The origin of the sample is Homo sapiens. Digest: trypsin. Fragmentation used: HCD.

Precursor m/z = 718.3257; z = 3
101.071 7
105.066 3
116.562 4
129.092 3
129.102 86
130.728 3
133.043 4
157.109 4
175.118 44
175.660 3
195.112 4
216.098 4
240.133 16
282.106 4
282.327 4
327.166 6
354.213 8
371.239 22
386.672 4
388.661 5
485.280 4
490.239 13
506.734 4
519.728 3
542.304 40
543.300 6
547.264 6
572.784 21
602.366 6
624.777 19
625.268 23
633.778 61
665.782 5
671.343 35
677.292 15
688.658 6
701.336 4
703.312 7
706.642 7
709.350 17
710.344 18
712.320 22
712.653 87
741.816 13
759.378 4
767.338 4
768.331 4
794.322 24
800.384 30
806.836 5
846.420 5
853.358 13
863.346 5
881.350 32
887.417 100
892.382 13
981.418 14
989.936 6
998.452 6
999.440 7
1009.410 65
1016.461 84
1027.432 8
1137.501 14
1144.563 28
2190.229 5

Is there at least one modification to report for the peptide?
Yes, record carbamidomethylation on C7.

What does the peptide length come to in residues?
Residue count: 19.

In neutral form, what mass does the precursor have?
2151.955 Da, obtained as 3 × (m/z − 1.00728).

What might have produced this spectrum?
RGFEGSC[Carbamidomethyl]SQKESEEGNPVR
Reliability: 0.99
Next best: none in contention

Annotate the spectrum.
101.071 → imm(Q)
133.043 → imm(C(cam))
157.109 → y1-H2O
175.118 → y1
216.098 → int SQ
327.166 → y6-H2O++
354.213 → y3-NH3
371.239 → y3
388.661 → b7-H2O++
485.280 → y4
490.239 → b4
542.304 → y5
547.264 → b5
572.784 → y10++
624.777 → b11-H2O++
625.268 → b11-NH3++
633.778 → b11++
671.343 → y6
677.292 → b12++
712.320 → precursor-H2O+++
712.653 → precursor-NH3+++
741.816 → b13++
794.322 → b7
800.384 → y7
853.358 → a8
863.346 → b8-H2O
881.350 → b8
887.417 → y8
981.418 → b18-NH3++
989.936 → b18++
998.452 → y9-H2O
999.440 → y9-NH3
1009.410 → b9
1016.461 → y9
1137.501 → b10
1144.563 → y10

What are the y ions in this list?
y1, y3, y4, y5, y6, y7, y8, y9 and y10.

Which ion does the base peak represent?
The ion y8 gives the peak at m/z 887.417; it corresponds to the last 8 residues (SEEGNPVR), charge 1+.